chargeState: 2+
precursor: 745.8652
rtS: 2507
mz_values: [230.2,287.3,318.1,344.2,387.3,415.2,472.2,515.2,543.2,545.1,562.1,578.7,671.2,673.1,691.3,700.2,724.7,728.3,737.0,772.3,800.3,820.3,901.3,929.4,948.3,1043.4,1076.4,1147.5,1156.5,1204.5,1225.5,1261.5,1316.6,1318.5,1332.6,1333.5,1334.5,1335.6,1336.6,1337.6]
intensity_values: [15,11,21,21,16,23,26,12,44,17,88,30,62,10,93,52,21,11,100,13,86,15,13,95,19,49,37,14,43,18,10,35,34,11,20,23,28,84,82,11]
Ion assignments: precursor-H2O^2 at 737.0 | b8 at 929.4 | y5 at 691.3 | y4 at 562.1 | b7 at 800.3 | b6 at 671.2 | b9 at 1043.4 | b5 at 543.2 | b10 at 1156.5 | y9 at 1076.4 | b11 at 1316.6 | b4 at 472.2 | b3 at 415.2 | b2 at 344.2 | y2-NH3 at 318.1 | y7 at 948.3 | y11 at 1204.5 | y4-NH3 at 545.1 | a3 at 387.3 | y6 at 820.3 | y10 at 1147.5 | a8 at 901.3 | a7 at 772.3 | a5 at 515.2 | b1 at 287.3 | y5-H2O at 673.1
Proposed sequence: [+229.1629]-GGAGAQEENLC[+57.0215]R, confident
PTMs: a TMT 6/10/11-plex tag on the N-terminus and carbamidomethylation on C11
Molecular formula: C56[13C]4H100N19[15N]O22S
Monoisotopic mass: 1489.7146 Da
Intensity explained: 69%
Bond coverage: 11 of 11
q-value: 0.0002
Protein's organism: Paratrimastix pyriformis
Stretches of unproven order: none

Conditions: Sampled organism(s): Paratrimastix pyriformis. Conditions of this sample: material: cells; tmt channels: differential centrifugation subcellular fractions (LOPIT). Digestion protease: trypsin. Run on Orbitrap Fusion, fragmented with CID. Fragment masses are of low resolution, good to about 0.5 m/z.